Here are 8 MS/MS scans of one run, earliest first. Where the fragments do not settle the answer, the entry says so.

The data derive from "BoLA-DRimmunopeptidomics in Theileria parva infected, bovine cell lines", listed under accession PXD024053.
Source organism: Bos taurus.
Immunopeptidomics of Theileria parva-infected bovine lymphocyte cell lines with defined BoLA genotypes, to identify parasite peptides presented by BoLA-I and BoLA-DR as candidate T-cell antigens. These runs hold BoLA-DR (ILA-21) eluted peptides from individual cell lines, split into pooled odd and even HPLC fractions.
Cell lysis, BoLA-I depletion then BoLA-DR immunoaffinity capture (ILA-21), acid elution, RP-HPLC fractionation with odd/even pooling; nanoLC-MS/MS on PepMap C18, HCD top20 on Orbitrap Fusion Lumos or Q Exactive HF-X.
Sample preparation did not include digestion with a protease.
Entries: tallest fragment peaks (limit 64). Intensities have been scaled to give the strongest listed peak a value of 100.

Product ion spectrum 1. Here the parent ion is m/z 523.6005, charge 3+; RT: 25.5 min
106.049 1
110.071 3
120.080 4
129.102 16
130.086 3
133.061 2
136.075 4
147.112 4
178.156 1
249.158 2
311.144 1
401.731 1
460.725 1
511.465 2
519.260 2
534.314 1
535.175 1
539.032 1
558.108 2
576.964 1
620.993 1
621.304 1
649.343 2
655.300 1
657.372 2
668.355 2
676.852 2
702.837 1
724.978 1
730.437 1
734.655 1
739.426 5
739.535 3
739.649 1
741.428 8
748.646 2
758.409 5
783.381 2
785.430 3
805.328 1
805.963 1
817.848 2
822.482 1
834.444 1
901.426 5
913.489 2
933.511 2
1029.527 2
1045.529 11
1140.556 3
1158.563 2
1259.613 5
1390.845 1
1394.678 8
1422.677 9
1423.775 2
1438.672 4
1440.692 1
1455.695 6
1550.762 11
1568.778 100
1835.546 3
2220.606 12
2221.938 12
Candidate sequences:
- IYRLCHDKETYK (0.99)
Formula: C70H109N19O20S | Cleavages seen: 8 of 11 | From protein: Integral membrane protein 2B (ITM2B, Q3T0P7) | Location: 219-230 | Protein's organism: Bos taurus | Residues the ladder does not order: Y2-C5
Labelled peaks: 1568.78 (precursor); 129.10 (y1-H2O); 1422.68 (b11); 1394.68 (a11); 1455.70 (y11); 901.43 (b7); 1259.61 (b10); 1438.67 (y11-NH3); 136.08 (imm(Y)); 147.11 (y1); 110.07 (imm(H)); 1140.56 (b9-H2O); 130.09 (y1-NH3); 668.36 (y5); 649.34 (b5); 783.38 (y6); 1158.56 (b9); 1029.53 (b8); 249.16 (a2); 621.30 (b10-H2O++); 460.73 (y7++); 702.84 (b11-H2O++)

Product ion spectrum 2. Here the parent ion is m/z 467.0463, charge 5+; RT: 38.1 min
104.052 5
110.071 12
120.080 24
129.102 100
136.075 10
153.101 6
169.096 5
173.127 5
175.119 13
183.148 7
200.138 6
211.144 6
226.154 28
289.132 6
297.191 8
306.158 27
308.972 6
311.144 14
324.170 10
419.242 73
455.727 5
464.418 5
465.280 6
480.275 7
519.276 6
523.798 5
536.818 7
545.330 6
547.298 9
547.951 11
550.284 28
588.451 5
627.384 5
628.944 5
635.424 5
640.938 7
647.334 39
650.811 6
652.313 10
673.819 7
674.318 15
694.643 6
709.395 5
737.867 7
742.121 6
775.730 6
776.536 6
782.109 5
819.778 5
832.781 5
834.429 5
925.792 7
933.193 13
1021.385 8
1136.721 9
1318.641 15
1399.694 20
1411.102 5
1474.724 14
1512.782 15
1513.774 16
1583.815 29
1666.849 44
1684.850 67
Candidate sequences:
- LPKPAKPM(ox)SQMRMATPMLMR (0.35)
- LPKPAKPMSQM(ox)RMATPMLMR (0.30)
- LPKPAKPMSQMRM(ox)ATPMLMR (0.20)
Labelled peaks (first sequence): 419.24 (y3); 1684.85 (b15); 1666.85 (b15-H2O); 647.33 (y5); 1583.82 (b14); 226.15 (internal-PK); 550.28 (y4); 306.16 (y2); 1513.77 (b13 13C); 1512.78 (b13); 674.32 (y11-H2O++); 175.12 (y1); 324.17 (y5++); 297.19 (internal-KPA); 183.15 (a2); 289.13 (y2-NH3); 211.14 (b2); 200.14 (internal-AK); 834.43 (b15-NH3++); 104.05 (imm(M)); 169.10 (internal-PA); 635.42 (b6)

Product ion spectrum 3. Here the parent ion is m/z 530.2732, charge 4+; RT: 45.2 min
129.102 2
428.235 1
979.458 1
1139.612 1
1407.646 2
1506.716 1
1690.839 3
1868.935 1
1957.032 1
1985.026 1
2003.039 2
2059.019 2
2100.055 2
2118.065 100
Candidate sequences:
- RRDAIVAELDREMSRSVD (0.90)
Formula: C85H148N30O31S | Cleavages seen: 5 of 17 | From protein: Coatomer subunit epsilon (COPE, Q28104) | Location: 96-113 | Protein's organism: Bos taurus | Residues the ladder does not order: R1-D3, A4-I5, A7-D10, R11-V17
Labelled peaks: 2118.07 (precursor); 1690.84 (y15); 1407.65 (y12); 428.24 (b3); 1868.94 (b16-NH3); 1985.03 (b17); 1506.72 (y13); 1957.03 (a17); 1139.61 (b10); 979.46 (y8)

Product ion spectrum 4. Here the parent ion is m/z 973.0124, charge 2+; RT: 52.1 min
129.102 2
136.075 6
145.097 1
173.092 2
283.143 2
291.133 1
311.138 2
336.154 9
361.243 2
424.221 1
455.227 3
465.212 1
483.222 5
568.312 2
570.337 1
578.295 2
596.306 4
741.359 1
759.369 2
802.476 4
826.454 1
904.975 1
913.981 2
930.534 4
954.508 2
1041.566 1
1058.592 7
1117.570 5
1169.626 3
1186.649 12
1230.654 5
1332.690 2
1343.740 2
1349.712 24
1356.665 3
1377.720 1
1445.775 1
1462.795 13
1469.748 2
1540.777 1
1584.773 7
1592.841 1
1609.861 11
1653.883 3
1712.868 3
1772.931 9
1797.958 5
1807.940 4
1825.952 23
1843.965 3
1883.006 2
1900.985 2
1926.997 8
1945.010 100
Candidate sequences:
- TAYFLYQQQGRLDKLT (0.99)
Formula: C89H137N23O26 | Cleavages seen: 14 of 15 | Residues the ladder does not order: G10-R11
Labelled peaks: 1945.01 (precursor); 1349.71 (y11); 1825.95 (b15); 1462.80 (y12); 1186.65 (y10); 1609.86 (y13); 1772.93 (y14); 336.15 (b3); 1584.77 (b13); 1058.59 (y9); 136.08 (imm(Y)); 483.22 (b4); 1797.96 (a15); 1807.94 (b15-H2O); 802.48 (y7); 930.53 (y8); 596.31 (b5); 1712.87 (b14); 1843.97 (y15); 1356.67 (b11); 455.23 (a4); 1169.63 (y10-NH3); 361.24 (y3); 578.30 (b5-H2O); 1469.75 (b12); 173.09 (b2); 568.31 (a5); 759.37 (b6); 1332.69 (y11-NH3); 311.14 (internal-YF); 283.14 (internal-YF-CO); 1592.84 (y13-NH3); 1041.57 (y9-NH3); 465.21 (b4-H2O); 904.98 (b15-NH3++); 424.22 (internal-YFL); 1445.78 (y12-NH3); 741.36 (b6-H2O); 145.10 (a2)

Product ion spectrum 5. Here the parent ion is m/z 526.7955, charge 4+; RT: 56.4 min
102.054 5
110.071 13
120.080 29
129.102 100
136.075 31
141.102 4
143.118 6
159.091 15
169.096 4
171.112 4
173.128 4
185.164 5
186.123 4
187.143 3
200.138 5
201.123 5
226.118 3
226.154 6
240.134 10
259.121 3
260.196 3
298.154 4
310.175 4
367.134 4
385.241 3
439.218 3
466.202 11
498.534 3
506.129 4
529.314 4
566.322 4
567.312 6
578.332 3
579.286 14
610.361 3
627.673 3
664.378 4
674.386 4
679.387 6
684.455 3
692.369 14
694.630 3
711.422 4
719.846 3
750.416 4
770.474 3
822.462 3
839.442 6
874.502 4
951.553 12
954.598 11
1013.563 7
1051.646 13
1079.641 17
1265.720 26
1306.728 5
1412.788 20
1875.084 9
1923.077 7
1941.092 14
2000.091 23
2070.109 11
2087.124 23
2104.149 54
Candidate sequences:
- NDHVLLFWKSLALKEKY (0.99)
Formula: C101H154N24O25 | Cleavages seen: 12 of 16 | From protein: Sortilin-related receptor (SORL1, A0AAA9TD06) | Location: 2062-2078 | Protein's organism: Bos taurus | Residues the ladder does not order: N1-D2, S10-L13
Labelled peaks: 2104.15 (precursor); 136.08 (imm(Y)); 120.08 (imm(F)); 1265.72 (y10); 1412.79 (y11); 1079.64 (y9); 159.09 (imm(W)); 692.37 (b6); 579.29 (b5); 110.07 (imm(H)); 951.55 (y8); 466.20 (b4); 1875.08 (y15); 1923.08 (b16); 567.31 (y4); 839.44 (b7); 102.05 (imm(E)); 367.13 (b3); 664.38 (a6); 310.18 (y2); 385.24 (internal-SLAL); 439.22 (y3)

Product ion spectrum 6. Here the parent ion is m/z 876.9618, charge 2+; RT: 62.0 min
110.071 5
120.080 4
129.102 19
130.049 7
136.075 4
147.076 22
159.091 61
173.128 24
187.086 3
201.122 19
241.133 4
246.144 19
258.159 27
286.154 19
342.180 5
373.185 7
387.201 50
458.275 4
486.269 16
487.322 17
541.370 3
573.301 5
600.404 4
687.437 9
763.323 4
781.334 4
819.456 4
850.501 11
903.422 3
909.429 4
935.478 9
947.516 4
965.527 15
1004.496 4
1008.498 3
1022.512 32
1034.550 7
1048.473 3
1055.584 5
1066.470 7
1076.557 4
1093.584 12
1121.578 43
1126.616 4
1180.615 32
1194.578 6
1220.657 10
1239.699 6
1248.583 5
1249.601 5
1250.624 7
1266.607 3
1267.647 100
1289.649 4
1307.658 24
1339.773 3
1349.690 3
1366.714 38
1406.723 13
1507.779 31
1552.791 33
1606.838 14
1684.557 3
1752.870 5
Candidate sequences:
- TVWVSSQDYSLKIVQ (0.99)
Formula: C80H125N19O25 | Cleavages seen: 12 of 14 | From protein: Lymphocyte antigen 9 (LY9, A0A3Q1MKN9) | Location: 310-324 | Protein's organism: Bos taurus | Residues the ladder does not order: T1-V2, K12-I13
Labelled peaks: 1267.65 (y11); 159.09 (imm(W)); 387.20 (b3); 1366.71 (y12); 1552.79 (y13); 1180.62 (y10); 1507.78 (b13); 258.16 (internal-VW-CO); 173.13 (a2); 147.08 (y1); 201.12 (b2); 286.15 (internal-VW); 246.14 (y2); 487.32 (y4); 486.27 (b4); 965.53 (y8); 1606.84 (b14); 1093.58 (y9); 850.50 (y7); 687.44 (y6); 1250.62 (y11-NH3); 1066.47 (b9); 373.19 (internal-WVS); 130.05 (y1-NH3); 1248.58 (b11-H2O); 573.30 (b5); 1076.56 (y9-NH3); 600.40 (y5); 136.08 (imm(Y)); 458.28 (a4); 947.52 (y8-H2O); 1048.47 (b9-H2O); 903.42 (b8); 1349.69 (y12-NH3)

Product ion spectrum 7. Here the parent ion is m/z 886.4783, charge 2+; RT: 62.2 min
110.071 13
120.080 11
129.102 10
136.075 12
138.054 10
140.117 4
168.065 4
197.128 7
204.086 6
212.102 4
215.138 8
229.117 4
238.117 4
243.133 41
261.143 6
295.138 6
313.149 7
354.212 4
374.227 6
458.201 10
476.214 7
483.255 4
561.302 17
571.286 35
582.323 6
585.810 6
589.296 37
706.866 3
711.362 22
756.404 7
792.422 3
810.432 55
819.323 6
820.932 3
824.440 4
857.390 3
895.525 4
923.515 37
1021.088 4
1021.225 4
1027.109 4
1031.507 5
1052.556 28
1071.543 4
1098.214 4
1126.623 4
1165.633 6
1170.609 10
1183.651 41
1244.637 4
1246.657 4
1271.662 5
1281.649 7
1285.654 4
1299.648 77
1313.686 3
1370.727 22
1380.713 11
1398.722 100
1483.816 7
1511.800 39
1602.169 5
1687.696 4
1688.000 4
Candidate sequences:
- GPGTYIPQKEVEVIEI (0.99)
Formula: C81H130N18O26 | Cleavages seen: 10 of 15 | From protein: Major vault protein (MVP, Q3SYU9) | Location: 147-162 | Protein's organism: Bos taurus | Residues the ladder does not order: G1-G3, P7-E10
Labelled peaks: 1398.72 (b13); 1299.65 (b12); 243.13 (y2-H2O); 1183.65 (y10); 1511.80 (b14); 589.30 (b6); 571.29 (b6-H2O); 1370.73 (a13); 711.36 (internal-PQKEVE); 561.30 (a6); 136.08 (imm(Y)); 1380.71 (b13-H2O); 1170.61 (b11); 458.20 (b5-H2O); 313.15 (b4); 1281.65 (b12-H2O); 756.40 (b14++); 476.21 (b5); 1483.82 (a14); 1165.63 (y10-H2O); 585.81 (b11++); 374.23 (y3); 582.32 (internal-PQKEV); 295.14 (b4-H2O); 261.14 (y2); 1271.66 (a12); 229.12 (internal-EV); 212.10 (b3); 1071.54 (b10); 483.26 (internal-PQKE); 354.21 (internal-PQK); 820.93 (b15++)

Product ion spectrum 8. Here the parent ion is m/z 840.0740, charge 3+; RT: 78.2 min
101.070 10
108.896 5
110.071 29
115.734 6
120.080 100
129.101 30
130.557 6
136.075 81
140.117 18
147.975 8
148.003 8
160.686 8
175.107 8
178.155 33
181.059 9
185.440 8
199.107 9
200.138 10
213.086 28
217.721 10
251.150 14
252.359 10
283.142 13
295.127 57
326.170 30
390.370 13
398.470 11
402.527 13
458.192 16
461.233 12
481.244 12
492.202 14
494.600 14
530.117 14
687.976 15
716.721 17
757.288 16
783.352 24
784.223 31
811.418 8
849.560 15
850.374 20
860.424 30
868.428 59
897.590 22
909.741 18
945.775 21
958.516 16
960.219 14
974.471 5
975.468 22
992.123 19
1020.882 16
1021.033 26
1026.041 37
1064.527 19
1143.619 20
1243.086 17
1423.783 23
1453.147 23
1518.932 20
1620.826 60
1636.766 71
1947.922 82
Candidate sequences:
- DPKELDKVFNDYTAVPDLYFE (0.90)
Formula: C117H168N24O38 | Cleavages seen: 6 of 20 | Residues the ladder does not order: D1-P2, K3-A14, P16-D17, F20-E21
Labelled peaks: 120.08 (imm(F)); 1947.92 (b17); 136.08 (imm(Y)); 1636.77 (b14); 868.43 (b15++); 295.13 (y2); 326.17 (internal-PDL); 213.09 (b2); 783.35 (y6); 458.19 (y3); 974.47 (b17++)